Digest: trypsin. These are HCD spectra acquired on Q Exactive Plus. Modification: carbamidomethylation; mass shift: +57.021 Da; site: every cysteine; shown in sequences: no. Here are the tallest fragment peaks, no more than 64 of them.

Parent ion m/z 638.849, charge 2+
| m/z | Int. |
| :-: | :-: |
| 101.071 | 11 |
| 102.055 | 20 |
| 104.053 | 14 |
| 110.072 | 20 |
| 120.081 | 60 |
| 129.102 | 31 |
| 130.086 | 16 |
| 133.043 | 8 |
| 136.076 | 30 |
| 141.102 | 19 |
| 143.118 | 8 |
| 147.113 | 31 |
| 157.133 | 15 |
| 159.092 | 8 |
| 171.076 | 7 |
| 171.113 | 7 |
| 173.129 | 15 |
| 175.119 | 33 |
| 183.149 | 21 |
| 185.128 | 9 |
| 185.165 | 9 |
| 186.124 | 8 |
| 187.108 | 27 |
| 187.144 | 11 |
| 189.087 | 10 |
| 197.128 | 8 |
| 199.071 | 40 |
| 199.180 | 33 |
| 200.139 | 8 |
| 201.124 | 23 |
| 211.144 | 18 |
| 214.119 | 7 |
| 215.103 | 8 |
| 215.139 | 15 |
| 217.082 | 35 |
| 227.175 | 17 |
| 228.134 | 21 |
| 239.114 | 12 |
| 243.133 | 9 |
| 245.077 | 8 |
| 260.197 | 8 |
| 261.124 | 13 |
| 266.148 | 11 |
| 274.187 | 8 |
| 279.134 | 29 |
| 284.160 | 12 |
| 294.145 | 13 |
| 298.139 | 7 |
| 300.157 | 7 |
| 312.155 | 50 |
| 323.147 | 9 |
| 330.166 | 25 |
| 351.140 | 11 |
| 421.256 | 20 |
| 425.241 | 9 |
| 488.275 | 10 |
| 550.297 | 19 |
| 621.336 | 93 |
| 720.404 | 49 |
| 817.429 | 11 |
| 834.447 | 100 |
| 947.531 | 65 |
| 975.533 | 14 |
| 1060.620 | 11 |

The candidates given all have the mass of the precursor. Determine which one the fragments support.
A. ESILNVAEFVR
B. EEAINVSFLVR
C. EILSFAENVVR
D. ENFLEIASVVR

Candidate A: ESILNVAEFVR.

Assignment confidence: high
Peak identities: 834.447 is y7 | 621.336 is y5 | 947.531 is y8 | 120.081 is imm. F | 312.155 is b3-H2O | 720.404 is y6 | 199.071 is b2-H2O | 217.082 is b2 | 199.180 is IL-CO internal | 175.119 is y1 | 330.166 is b3 | 201.124 is SI internal | 228.134 is LN internal | 102.055 is a1 | 421.256 is y3 | 550.297 is y4 | 227.175 is IL internal | 173.129 is SI-CO internal | 1060.620 is y9 | 189.087 is a2 | 425.241 is b4-H2O | 186.124 is NV-CO internal | 200.139 is LN-CO internal | 274.187 is y2 | 143.118 is VA-CO internal | 214.119 is NV internal | 171.113 is VA internal | 300.157 is VAE internal